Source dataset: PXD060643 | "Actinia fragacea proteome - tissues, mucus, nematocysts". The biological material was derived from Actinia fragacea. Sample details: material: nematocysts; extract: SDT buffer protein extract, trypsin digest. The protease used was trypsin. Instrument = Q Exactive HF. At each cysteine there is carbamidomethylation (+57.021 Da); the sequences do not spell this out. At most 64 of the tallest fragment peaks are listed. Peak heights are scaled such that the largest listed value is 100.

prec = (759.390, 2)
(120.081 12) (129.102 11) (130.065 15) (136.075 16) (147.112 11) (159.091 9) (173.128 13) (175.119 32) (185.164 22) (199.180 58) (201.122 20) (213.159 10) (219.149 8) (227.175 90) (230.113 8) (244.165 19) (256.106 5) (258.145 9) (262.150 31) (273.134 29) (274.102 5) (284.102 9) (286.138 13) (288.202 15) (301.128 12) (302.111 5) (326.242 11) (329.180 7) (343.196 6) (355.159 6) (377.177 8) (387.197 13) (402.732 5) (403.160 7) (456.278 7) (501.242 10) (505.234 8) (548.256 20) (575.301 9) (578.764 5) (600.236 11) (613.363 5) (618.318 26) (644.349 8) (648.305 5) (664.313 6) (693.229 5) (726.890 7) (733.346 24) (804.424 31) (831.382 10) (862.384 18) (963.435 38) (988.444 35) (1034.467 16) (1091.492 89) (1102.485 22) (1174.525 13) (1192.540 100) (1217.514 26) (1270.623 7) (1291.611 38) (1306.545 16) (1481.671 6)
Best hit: LLVTGATEDLQDSR (prob. 0.90)
Mods: none | Formula: C63H108N18O25 | Calculated monoisotopic mass: 1516.7733 Da | Backbone bonds with an ion: 12 of 13 | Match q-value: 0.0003 | From protein: Titin-like isoform X1 (LOC116296175, A0A6P8HUC3)
Fragment annotation:
y1	175.119
y2	262.150
y3	377.177
y4	505.234
y5	618.318
y6	733.346
y7	862.384
y8	963.435
y9	1034.467
y10	1091.492
y11	1192.540
y12	1291.611
b2	227.175
b3	326.242
y11-H2O	1174.525
a2	199.180
VT-CO internal	173.128
LV-CO internal	185.164
VT internal	201.122
LV internal	213.159
TGA internal	230.113
VTG internal	258.145
VTGA internal	329.180